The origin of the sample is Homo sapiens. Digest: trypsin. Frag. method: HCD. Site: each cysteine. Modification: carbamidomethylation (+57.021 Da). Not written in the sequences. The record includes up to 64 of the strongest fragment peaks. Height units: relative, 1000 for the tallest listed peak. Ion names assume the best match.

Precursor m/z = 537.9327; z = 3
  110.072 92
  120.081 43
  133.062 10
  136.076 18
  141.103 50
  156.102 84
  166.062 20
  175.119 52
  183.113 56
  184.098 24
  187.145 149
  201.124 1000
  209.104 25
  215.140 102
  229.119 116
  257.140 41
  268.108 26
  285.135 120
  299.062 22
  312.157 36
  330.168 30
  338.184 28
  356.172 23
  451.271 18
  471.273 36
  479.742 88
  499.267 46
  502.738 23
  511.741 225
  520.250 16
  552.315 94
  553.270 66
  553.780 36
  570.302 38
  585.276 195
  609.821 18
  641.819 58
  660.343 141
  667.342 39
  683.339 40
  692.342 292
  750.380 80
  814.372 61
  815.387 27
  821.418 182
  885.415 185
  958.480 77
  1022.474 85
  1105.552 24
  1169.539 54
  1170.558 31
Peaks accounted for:
imm H 110.07
imm F 120.08
imm Y 136.08
y1 175.12
IT-28 internal 187.15
a2 201.12
HA internal 209.10
IT internal 215.14
b2 229.12
FH-28 internal 257.14
FH internal 285.14
b3-18 312.16
b3 330.17
y2 338.18
FHA internal 356.17
y3 451.27
y8-64^2 479.74
TLFH internal 499.27
y8-18^2 502.74
y8^2 511.74
y4 552.32
y9^2 585.28
y10-64^2 609.82
y10^2 641.82
y11-64^2 660.34
y5 667.34
y11-18^2 683.34
y11^2 692.34
y6-64 750.38
y6 814.37
y7-64 821.42
y7 885.42
y8-64 958.48
y8 1022.47
y9-64 1105.55
y9 1169.54
Call: DITLFHAM[+15.9949]DTLYR
How sure: high, 99%
Theoretical neutral mass: 1610.7763 Da
Explained intensity: 88%
Backbone bonds with an ion: 11 of 12
From protein: Metastasis-associated protein MTA3 (MTA3, Q9BTC8)
Organism: Homo sapiens
Precursor neutral mass: 1610.776 Da
Residues whose order the peaks leave open: D1-I2